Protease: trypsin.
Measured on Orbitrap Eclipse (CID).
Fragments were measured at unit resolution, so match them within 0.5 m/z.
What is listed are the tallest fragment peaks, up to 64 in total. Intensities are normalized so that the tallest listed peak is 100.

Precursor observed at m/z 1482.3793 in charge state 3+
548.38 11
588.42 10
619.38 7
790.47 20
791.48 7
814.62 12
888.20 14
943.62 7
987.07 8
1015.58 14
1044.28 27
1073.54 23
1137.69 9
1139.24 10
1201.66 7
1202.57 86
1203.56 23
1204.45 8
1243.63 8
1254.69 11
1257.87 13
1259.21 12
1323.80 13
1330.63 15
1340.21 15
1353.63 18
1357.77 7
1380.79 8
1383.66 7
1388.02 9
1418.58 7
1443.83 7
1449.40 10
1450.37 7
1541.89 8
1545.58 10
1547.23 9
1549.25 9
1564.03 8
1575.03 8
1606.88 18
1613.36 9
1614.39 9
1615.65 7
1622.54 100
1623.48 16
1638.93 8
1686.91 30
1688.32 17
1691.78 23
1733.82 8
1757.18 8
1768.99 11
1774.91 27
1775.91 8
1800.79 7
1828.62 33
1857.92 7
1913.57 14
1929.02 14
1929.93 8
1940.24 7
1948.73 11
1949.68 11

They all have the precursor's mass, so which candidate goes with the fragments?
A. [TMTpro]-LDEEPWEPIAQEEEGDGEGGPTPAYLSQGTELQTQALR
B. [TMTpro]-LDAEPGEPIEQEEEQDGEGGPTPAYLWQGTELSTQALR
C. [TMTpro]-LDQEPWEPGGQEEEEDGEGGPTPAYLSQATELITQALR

C.

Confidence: near certain
Ion assignments:
  1622.54 y31++
  1202.57 b7
  1828.62 y34++
  1686.91 y32++
  1044.28 y20++
  1774.91 y16
  1203.56 b7 isotope
  1073.54 b6
  790.47 b4
  1606.88 y14
  1330.63 y12
  1015.58 y19++
  1929.02 b14
  888.20 y16++
  1323.80 y25++
  1259.21 y24++
  814.62 y7
  588.42 y5
  1545.58 y29++
  1613.36 y31-H2O++
  1388.02 y26++
  1549.25 b26-H2O++
  1775.91 y16 isotope
  1243.63 y11
  987.07 y18++
  1541.89 b11
  1929.93 b14 isotope
  1443.83 y13
  1857.92 y17-H2O
  943.62 y8
  791.48 b4 isotope